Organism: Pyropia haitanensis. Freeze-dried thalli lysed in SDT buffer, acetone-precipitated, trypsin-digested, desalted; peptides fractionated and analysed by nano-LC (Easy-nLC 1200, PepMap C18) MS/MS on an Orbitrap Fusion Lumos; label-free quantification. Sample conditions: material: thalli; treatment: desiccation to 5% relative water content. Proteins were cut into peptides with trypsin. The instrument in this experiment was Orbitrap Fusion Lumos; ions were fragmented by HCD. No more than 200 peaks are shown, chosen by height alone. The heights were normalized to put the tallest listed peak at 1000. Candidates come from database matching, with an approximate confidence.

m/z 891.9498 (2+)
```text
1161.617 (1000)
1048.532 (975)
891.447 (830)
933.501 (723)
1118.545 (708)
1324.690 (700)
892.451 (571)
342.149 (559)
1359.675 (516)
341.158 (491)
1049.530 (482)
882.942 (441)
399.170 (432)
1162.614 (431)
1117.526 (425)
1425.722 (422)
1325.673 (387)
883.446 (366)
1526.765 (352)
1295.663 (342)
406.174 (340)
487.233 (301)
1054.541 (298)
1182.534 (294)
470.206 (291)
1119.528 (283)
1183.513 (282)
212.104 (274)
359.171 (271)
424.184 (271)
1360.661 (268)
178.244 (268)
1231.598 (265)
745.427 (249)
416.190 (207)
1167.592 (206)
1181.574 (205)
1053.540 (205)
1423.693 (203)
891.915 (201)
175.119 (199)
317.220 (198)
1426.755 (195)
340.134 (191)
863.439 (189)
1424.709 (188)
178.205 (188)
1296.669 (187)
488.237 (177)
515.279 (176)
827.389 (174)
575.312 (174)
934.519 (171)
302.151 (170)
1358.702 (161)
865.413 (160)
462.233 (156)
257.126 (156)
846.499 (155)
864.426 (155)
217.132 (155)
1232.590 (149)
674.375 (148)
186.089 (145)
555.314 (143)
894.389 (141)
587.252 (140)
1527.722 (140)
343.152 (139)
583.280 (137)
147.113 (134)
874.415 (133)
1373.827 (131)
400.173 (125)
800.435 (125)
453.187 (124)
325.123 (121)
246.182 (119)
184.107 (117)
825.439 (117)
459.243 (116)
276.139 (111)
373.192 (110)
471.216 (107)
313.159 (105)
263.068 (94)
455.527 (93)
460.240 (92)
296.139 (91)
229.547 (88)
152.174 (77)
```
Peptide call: not identified
Precursor neutral mass: 1781.885 Da